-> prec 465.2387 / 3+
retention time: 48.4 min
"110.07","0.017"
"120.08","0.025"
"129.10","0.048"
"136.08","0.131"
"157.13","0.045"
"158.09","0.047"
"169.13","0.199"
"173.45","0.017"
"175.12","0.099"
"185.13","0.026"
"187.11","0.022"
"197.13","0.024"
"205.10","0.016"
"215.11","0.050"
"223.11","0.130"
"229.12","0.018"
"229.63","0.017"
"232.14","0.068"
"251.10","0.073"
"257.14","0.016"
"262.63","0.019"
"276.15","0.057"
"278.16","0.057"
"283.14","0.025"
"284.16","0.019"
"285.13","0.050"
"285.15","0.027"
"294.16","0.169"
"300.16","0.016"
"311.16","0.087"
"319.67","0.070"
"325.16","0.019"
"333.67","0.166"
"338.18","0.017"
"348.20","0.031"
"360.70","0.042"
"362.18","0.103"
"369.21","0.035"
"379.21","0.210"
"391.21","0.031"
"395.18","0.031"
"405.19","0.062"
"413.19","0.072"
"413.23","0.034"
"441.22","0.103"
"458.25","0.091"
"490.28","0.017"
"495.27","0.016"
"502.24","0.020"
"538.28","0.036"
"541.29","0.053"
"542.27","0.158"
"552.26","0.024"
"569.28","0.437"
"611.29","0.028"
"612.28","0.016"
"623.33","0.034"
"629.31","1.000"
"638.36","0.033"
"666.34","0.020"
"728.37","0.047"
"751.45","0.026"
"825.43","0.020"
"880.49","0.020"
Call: GVHFQPVSYFGR (0.99)
Formula: C66H92N18O16 | Monoisotopic mass: 1392.6939 Da | Bond coverage: 9 of 11 | Observed mass: 1392.694 Da
Peak labels:
"110.07","0.017" imm. H
"120.08","0.025" imm. F
"129.10","0.048" a(2)
"136.08","0.131" imm. Y
"157.13","0.045" unassigned
"158.09","0.047" y(1)-NH3
"169.13","0.199" int. PV-CO
"173.45","0.017" unassigned
"175.12","0.099" y(1)
"185.13","0.026" unassigned
"187.11","0.022" int. VS
"197.13","0.024" int. PV
"205.10","0.016" int. FG
"215.11","0.050" y(2)-NH3
"223.11","0.130" int. SY-CO
"229.12","0.018" unassigned
"229.63","0.017" unassigned
"232.14","0.068" y(2)
"251.10","0.073" int. SY
"257.14","0.016" int. HF-CO
"262.63","0.019" unassigned
"276.15","0.057" b(3)-H2O
"278.16","0.057" unassigned
"283.14","0.025" unassigned
"284.16","0.019" int. PVS
"285.13","0.050" int. HF
"285.15","0.027" b(5)^2
"294.16","0.169" b(3)
"300.16","0.016" unassigned
"311.16","0.087" unassigned
"319.67","0.070" unassigned
"325.16","0.019" b(6)-NH3^2
"333.67","0.166" b(6)^2
"338.18","0.017" unassigned
"348.20","0.031" unassigned
"360.70","0.042" unassigned
"362.18","0.103" y(3)-NH3
"369.21","0.035" unassigned
"379.21","0.210" y(3)
"391.21","0.031" unassigned
"395.18","0.031" unassigned
"405.19","0.062" unassigned
"413.19","0.072" int. HFQ
"413.23","0.034" a(4)
"441.22","0.103" b(4)
"458.25","0.091" unassigned
"490.28","0.017" unassigned
"495.27","0.016" unassigned
"502.24","0.020" unassigned
"538.28","0.036" unassigned
"541.29","0.053" a(5)
"542.27","0.158" y(4)
"552.26","0.024" b(5)-NH3
"569.28","0.437" b(5)
"611.29","0.028" y(5)-H2O
"612.28","0.016" y(5)-NH3
"623.33","0.034" unassigned
"629.31","1.000" y(5)
"638.36","0.033" unassigned
"666.34","0.020" b(6)
"728.37","0.047" y(6)
"751.45","0.026" unassigned
"825.43","0.020" y(7)
"880.49","0.020" unassigned

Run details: The study covers Sulfurospirillum multivorans and Sulfurospirillum cavolei NBRC 109482. Conditions of this sample: material: cells; extract: crude extract, short SDS gel cleanup. The protein sample was treated with trypsin for digestion. The peptide ions were fragmented by HCD; the mass spectrometer was Orbitrap Fusion.